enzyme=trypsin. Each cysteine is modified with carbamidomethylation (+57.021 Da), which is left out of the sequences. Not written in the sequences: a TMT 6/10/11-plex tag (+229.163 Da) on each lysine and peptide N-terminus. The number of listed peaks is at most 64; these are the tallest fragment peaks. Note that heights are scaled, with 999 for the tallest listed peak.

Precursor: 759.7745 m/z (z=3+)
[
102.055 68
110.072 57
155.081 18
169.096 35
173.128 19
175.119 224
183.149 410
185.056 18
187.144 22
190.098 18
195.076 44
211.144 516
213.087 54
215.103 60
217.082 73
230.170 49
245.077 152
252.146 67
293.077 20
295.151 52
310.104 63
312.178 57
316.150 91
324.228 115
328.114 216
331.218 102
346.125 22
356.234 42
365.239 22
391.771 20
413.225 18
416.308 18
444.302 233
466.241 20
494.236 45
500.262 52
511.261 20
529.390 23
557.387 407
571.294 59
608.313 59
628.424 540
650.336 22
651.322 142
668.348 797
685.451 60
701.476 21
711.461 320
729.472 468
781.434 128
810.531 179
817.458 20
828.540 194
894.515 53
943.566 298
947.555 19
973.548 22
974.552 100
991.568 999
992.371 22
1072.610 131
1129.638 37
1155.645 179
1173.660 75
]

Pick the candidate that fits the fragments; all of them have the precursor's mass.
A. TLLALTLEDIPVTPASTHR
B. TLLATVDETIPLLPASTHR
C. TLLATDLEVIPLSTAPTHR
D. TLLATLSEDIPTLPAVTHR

B. The b and y ion matches total 10 for A, 18 for B, 8 for C and 11 for D.

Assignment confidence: 0.99
Peak labels: 175.119 y1+ | 312.178 y2+ | 413.225 y3+ | 500.262 y4+ | 571.294 y5+ | 668.348 y6+ | 781.434 y7+ | 894.515 y8+ | 991.568 y9+ | 331.218 b1+ | 444.302 b2+ | 557.387 b3+ | 628.424 b4+ | 729.472 b5+ | 828.540 b6+ | 943.566 b7+ | 1072.610 b8+ | 1173.660 b9+ | 295.151 y2-NH3+ | 650.336 y6-H2O+ | 651.322 y6-NH3+ | 711.461 b5-H2O+ | 810.531 b6-H2O+ | 1155.645 b9-H2O+ | 416.308 a2+ | 529.390 a3+ | 701.476 a5+ | 169.096 int. PA | 183.149 int. IP-CO | 211.144 int. IP | 215.103 int. VD | 217.082 int. DE-CO | 245.077 int. DE | 316.150 int. TVD | 324.228 int. IPL | 328.114 int. DET-H2O | 346.125 int. DET | 494.236 int. PASTH | 102.055 imm(E) | 110.072 imm(H) | 230.170 tag ion